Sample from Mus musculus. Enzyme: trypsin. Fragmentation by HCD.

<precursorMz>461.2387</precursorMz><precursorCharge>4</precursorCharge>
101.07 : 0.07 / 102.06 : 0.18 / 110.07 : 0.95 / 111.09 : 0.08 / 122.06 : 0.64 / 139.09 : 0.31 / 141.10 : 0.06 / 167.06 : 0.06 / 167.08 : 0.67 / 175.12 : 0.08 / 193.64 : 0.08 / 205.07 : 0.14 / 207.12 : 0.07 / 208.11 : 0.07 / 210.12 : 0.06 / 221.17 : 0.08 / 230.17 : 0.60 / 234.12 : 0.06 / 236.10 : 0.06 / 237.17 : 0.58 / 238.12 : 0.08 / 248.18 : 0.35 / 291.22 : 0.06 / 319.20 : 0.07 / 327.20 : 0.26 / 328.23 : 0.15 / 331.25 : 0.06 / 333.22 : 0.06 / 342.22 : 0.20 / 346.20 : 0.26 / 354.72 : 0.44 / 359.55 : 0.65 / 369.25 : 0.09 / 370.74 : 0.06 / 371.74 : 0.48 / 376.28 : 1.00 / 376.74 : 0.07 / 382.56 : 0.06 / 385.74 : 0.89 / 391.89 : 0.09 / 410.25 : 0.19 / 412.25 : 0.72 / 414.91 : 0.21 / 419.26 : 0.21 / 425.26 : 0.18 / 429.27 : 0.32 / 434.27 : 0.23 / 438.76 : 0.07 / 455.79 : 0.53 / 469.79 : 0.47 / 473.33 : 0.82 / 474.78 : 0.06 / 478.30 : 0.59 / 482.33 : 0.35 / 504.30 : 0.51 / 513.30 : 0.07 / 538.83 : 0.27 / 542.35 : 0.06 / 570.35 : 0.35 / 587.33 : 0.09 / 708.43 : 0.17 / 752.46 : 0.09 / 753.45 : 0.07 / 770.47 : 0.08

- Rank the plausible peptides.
    (tmt)-RLPSSPAS(ph)PS(ph)PK(tmt) (prob. 99%)

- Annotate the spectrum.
    193.64 b1++
  230.17 cleaved tag
  237.17 y2++
  333.22 b4-H2O++
  342.22 b4++
  376.28 y1
  376.74 b5-H2O++
  385.74 b5++
  425.26 b6-H2O++
  434.27 b6++
  469.79 b7++
  473.33 y2
  482.33 b2-NH3
  504.30 b8-H3PO4++
  542.35 y3-H3PO4
  752.46 b5-H2O
  753.45 b5-NH3
  770.47 b5

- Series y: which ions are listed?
  y1 and y2.

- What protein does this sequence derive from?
  Band 4.1-like protein 1 (Epb41l1, Q9Z2H5), residues 537 to 548.